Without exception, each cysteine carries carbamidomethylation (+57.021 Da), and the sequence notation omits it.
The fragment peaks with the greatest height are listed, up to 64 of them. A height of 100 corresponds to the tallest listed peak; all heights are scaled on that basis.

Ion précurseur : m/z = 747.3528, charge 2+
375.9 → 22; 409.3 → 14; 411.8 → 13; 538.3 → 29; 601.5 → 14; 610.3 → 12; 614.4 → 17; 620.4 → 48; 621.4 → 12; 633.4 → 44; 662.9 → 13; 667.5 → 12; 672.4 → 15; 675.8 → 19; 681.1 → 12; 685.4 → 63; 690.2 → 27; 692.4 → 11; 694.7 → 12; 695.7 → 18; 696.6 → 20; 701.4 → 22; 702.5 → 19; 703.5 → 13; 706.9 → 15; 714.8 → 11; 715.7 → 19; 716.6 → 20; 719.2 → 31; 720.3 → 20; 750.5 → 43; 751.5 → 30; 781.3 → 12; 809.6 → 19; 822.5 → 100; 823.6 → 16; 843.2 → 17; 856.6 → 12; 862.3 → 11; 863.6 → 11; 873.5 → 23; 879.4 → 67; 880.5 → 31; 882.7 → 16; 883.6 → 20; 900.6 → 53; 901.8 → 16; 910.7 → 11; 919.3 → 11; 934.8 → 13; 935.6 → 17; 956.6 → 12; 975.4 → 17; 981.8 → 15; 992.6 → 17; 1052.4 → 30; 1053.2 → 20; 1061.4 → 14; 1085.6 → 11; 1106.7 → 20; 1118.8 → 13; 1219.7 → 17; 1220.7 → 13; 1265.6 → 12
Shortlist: {"DITS(+27.99)NIHFEAYR": "45%", "DIT(+27.99)SNIHFEAYR": "40%", "something unlisted": "15%"}
Measured neutral mass: 1492.691 Da
Explained peaks for the first candidate: y6 = 822.5, y5 = 685.4, y10^2 = 633.4, y4 = 538.3, y11^2 = 690.2, b7 = 809.6, y7 = 935.6, y6 M+1 = 823.6, b6 = 672.4, y3 = 409.3, y6^2 = 411.8, y5-H2O = 667.5, y10 = 1265.6, b8 = 956.6, b9 = 1085.6

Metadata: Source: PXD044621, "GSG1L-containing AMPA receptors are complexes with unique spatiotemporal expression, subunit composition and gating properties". Sample source (organism): Rattus norvegicus. Conditions of this sample: material: brain membranes; extract: affinity purified protein complexes, in-gel tryptic digest. Protease used: trypsin. Note that the instrument was LTQ Orbitrap Elite. Fragment masses are of low resolution, good to about 0.5 m/z.